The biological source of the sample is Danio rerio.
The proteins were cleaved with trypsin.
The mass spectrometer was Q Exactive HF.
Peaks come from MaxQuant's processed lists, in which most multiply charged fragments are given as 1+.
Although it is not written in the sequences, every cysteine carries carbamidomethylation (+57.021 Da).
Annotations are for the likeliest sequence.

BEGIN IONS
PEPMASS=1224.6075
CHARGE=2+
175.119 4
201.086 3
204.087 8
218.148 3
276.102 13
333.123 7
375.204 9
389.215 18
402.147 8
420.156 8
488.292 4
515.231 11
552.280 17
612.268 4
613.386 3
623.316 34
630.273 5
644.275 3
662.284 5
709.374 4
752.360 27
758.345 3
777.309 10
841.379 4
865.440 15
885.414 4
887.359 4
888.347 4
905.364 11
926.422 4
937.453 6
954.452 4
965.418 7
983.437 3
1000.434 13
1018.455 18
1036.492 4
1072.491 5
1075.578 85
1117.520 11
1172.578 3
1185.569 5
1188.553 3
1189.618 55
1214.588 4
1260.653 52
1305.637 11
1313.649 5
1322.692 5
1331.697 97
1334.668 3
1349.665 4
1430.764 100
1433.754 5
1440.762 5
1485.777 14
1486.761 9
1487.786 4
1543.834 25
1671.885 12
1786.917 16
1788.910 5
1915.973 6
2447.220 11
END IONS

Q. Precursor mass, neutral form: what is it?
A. 2447.200 Da, found by subtracting 1.00728 from the m/z and multiplying the difference by 2.

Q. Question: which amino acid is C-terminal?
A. Lysine (K).

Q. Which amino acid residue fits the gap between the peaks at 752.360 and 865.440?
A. A difference of 113.080 is observed; it matches leucine or isoleucine (L/I), residue mass 113.084.

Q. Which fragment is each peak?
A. {"y(2)": 218.148, "y(4)": 389.215, "y(5)": 552.280, "y(6)": 623.316, "y(7)": 752.360, "y(8)": 865.440, "y(10)": 1075.578, "y(11)": 1189.618, "y(12)": 1260.653, "y(13)": 1331.697, "y(14)": 1430.764, "y(15)": 1543.834, "y(16)": 1671.885, "y(17)": 1786.917, "y(18)": 1915.973, "b(2)": 276.102, "b(3)": 333.123, "b(4)": 420.156, "b(6)": 662.284, "b(7)": 777.309, "b(8)": 905.364, "b(9)": 1018.455, "b(10)": 1117.520, "b(11)": 1188.553, "y(11)-NH3": 1172.578, "b(4)-H2O": 402.147, "b(5)-H2O": 515.231, "b(6)-H2O": 644.275, "b(8)-H2O": 887.359, "b(8)-NH3": 888.347, "b(9)-CH4SO": 954.452, "b(9)-H2O": 1000.434, "int. EA": 201.086}

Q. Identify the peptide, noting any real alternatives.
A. M(+15.99)QGSLEDQIVAANPLLEAYGNAK (high, 99%)

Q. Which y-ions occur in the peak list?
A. y2, y4, y5, y6, y7, y8, y10, y11, y12, y13, y14, y15, y16, y17 and y18.

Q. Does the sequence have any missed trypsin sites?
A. It has none.

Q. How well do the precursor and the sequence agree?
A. Since the calculated m/z is 1224.6074, the error works out to +0.1 ppm.

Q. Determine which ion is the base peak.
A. At m/z 1430.764 the ion is y(14), which denotes the last 14 residues (VAANPLLEAYGNAK), charge 1+.